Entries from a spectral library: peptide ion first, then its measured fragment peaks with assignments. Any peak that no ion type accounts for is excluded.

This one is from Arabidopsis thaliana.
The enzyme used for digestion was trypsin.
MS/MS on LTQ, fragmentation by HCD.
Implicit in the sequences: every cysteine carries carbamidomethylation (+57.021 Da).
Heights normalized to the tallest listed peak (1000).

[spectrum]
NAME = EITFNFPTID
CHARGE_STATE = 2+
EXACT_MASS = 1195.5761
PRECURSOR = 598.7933
(120.081 1000) immonium F
(134.045 361) y1
(171.113 233) internal PT-CO
(181.097 320) internal PT-H2O
(199.108 390) internal PT
(215.139 980) a2
(221.128 177) internal TF-CO
(225.123 191) b2-H2O
(234.122 122) internal FN-CO
(243.133 222) b2
(247.130 488) y2
(249.123 192) internal TF
(262.118 385) internal FN
(326.170 390) b3-H2O
(328.164 125) internal FPT-H2O
(344.182 110) b3
(346.173 93) internal FPT
(363.165 388) internal TFN
(409.187 89) internal FNF
(427.220 226) y4-H2O
(445.230 494) y4
(473.239 136) b4-H2O
(510.233 189) internal TFNF
(587.283 146) b5-H2O
(588.271 110) b5-NH3
(592.297 81) y5
(605.297 146) b5
(734.348 393) b6-H2O
(752.361 208) b6
How sure: 99%

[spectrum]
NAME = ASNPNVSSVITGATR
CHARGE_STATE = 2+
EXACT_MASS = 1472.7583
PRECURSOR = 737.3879
(157.060 61) internal SS-H2O
(175.070 50) internal SS
(175.119 171) y1
(184.108 67) internal NP-CO
(212.102 502) internal NP
(215.138 67) internal IT
(255.108 77) b3-H2O
(273.119 105) b3
(276.166 61) y2
(311.170 269) internal PNV
(398.202 66) internal PNVS
(404.224 147) y4
(425.213 53) internal NPNV
(484.212 50) b5
(505.272 274) y5
(566.257 103) b6-NH3
(583.282 115) b6
(592.818 69) y12-NH3^2+
(601.329 508) y12^2+
(618.356 316) y6
(717.429 127) y7
(804.458 280) y8
(891.487 1000) y9
(990.554 298) y10
(1104.600 135) y11
(1201.648 348) y12
How sure: 99%

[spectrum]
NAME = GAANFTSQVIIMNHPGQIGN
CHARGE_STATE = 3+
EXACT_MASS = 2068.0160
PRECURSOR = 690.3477
(101.071 257) a2
(110.071 135) immonium H
(120.081 738) immonium F
(129.066 222) b2
(133.061 1000) y1
(143.118 207) internal IG-CO
(171.112 189) internal IG
(172.070 106) y2-H2O
(173.055 805) y2-NH3
(186.087 165) internal AN
(190.082 697) y2
(200.103 118) b3
(216.097 121) internal SQ
(228.135 138) internal QV
(262.117 102) internal NF
(283.140 186) internal PGQ
(303.165 127) y3
(314.144 99) b4
(444.187 101) b5-NH3
(461.215 115) b5
(545.233 117) b6-NH3
(568.269 106) y6-NH3
(585.299 359) y6
(705.338 136) y7-NH3
(777.358 139) b8
(836.398 146) y8
(859.400 136) b9-NH3
(876.429 195) b9
(967.436 219) y9
(1080.520 241) y10
(1193.625 117) y11
How sure: 99%